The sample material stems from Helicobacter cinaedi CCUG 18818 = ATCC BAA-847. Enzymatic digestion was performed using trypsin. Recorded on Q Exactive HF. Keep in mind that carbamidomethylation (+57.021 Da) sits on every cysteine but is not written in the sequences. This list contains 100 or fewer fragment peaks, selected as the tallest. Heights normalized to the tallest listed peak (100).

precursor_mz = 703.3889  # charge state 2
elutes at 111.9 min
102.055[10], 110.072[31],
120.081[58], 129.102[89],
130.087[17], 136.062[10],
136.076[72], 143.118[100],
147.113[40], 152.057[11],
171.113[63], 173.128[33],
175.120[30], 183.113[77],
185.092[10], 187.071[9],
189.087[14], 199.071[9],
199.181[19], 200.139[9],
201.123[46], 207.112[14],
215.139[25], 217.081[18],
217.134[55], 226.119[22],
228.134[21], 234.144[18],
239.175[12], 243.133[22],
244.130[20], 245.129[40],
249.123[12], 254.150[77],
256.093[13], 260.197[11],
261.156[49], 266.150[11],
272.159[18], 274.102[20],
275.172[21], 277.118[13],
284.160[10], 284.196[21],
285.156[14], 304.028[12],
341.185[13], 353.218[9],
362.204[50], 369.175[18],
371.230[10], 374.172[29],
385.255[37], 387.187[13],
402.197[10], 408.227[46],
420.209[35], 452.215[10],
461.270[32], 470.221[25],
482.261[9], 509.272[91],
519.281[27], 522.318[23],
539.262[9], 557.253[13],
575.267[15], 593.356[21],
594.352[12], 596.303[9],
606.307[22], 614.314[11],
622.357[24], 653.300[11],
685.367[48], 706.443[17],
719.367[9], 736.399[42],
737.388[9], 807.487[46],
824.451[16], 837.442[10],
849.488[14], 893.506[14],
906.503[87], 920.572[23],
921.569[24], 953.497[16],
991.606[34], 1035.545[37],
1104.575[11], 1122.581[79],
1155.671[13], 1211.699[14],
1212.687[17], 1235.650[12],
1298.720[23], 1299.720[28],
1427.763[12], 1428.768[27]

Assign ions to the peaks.
y1 +K 147.113
y2 +N 261.156
y3 +F 408.227
y4 +T 509.272
y5 +I 622.357
y6 +N 736.399
y7 +L 849.488
y8 +G 906.503
y9 +E 1035.545
y10 +S 1122.581
b2 +GL 171.113
b3 +L 284.196
b4 +S 371.230
y1-H2O 129.102
y1-NH3 130.087
y2-NH3 244.130
y6-NH3 719.367
y10-H2O 1104.575
b4-H2O 353.218
b5-H2O 482.261
a2 143.118
SEG-H2O internal 256.093
SEG internal 274.102
GLN internal 285.156
LSEG internal 387.187
Imm-E 102.055
Imm-F 120.081

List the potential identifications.
GLLSEGLNITFNK (99%)

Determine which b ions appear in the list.
b2, b3 and b4.

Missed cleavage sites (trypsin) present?
Count: 0.